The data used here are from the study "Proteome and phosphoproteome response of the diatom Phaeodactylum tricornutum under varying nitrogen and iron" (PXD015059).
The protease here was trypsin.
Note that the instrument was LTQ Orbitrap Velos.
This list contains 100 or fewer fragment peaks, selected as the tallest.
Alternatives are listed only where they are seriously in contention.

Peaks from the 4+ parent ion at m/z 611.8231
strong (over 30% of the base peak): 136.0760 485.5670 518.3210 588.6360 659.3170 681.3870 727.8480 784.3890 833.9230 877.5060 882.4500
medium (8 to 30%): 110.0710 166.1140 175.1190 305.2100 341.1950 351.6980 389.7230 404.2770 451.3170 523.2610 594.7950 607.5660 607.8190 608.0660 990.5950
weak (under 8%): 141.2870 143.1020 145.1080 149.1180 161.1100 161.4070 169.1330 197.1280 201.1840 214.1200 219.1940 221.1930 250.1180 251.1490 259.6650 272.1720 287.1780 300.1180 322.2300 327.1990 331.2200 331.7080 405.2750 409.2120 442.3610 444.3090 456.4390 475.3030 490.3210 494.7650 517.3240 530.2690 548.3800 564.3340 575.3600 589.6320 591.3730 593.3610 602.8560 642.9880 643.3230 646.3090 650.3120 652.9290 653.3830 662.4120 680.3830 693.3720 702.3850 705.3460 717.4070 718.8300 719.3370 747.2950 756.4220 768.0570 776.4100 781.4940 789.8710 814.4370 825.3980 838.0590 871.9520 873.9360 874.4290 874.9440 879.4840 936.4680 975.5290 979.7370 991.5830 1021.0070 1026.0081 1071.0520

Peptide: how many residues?
17 residues.

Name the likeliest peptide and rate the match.
(+304.21)-VNYPVIHEEIEDEIERR
Match probability: 0.99

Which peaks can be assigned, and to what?
immonium H (110.0710), immonium Y (136.0760), y2 2+ (166.1140), int PV-CO (169.1330), y1 (175.1190), int PV (197.1280), int IH (251.1490), y4 2+ (287.1780), intact tag (305.2100), y2 (331.2200), y5 2+ (351.6980), b1 (404.2770), y6 2+ (409.2120), y11 3+ (485.5670), b2 (518.3210), y12 3+ (523.2610), y8 2+ (530.2690), b7 2+ (564.3340), y14 3+ (588.6360), y9 2+ (594.7950), p-NH3 4+ (607.5660), p-NH3 4+ isotope (607.8190), p-NH3 4+ 2nd isotope (608.0660), y15 3+ (642.9880), y15 3+ isotope (643.3230), y10-H2O 2+ (650.3120), y10 2+ (659.3170), b3 (681.3870), b9 2+ (693.3720), y5 (702.3850), y11-NH3 2+ (719.3370), y11 2+ (727.8480), y12 2+ (784.3890), b11 2+ (814.4370), y13 2+ (833.9230), b12 2+ (871.9520), y14-NH3 2+ (873.9360), b5 (877.5060), y14 2+ (882.4500), b13 2+ (936.4680), b6 (990.5950), y16 2+ (1021.0070)

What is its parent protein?
Uncharacterized protein (PHATRDRAFT_49053, B7G9C2), residues 185 to 201.

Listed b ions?
b1, b2, b3, b5, b6, b7, b9, b11, b12 and b13.

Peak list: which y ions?
y1, y2, y4, y5, y6, y8, y9, y10, y11, y12, y13, y14, y15 and y16.